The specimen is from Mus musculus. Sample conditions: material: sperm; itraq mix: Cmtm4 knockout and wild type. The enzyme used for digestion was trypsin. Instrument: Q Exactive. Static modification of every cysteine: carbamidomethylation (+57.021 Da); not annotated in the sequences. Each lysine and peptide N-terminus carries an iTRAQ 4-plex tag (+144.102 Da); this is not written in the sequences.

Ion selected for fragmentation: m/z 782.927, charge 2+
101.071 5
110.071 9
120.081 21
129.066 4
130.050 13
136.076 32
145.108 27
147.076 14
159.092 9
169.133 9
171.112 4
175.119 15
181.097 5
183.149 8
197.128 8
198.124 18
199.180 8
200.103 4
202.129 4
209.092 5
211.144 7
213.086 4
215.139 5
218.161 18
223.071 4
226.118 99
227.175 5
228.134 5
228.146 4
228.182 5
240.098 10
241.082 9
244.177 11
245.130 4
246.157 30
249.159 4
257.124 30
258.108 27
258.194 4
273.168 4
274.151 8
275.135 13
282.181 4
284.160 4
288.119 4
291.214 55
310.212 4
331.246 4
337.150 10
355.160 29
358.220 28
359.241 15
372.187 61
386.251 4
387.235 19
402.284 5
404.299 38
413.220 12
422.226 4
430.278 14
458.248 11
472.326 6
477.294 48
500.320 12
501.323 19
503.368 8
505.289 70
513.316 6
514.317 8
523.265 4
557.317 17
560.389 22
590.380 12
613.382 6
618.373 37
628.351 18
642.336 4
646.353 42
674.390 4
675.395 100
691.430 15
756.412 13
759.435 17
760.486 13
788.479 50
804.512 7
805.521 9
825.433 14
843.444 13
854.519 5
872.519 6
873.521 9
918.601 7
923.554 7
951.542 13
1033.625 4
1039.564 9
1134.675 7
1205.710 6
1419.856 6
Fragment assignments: 675.395 b5 | 505.289 b3 | 372.187 y3 | 788.479 b6 | 477.294 a3 | 618.373 b4 | 136.076 Imm-Y | 257.124 y2-18 | 355.160 y3-17 | 358.220 b2 | 145.108 whole tag | 258.108 y2-17 | 120.081 Imm-F | 147.076 y1 | 760.486 a6 | 951.542 b7 | 275.135 y2 | 130.050 y1-17 | 590.380 a4 | 244.177 b1 | 101.071 Imm-Q | 129.066 y1-18
Possible identities:
#1 VNFLGLYLEPQQ | very high, 99%
Chemical formula: C71[13C]3H113N16[15N]O20
Calculated mass: 1563.8419 Da
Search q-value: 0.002
Precursor neutral mass: 1563.839 Da
Peptide ends: one end was not made by the enzyme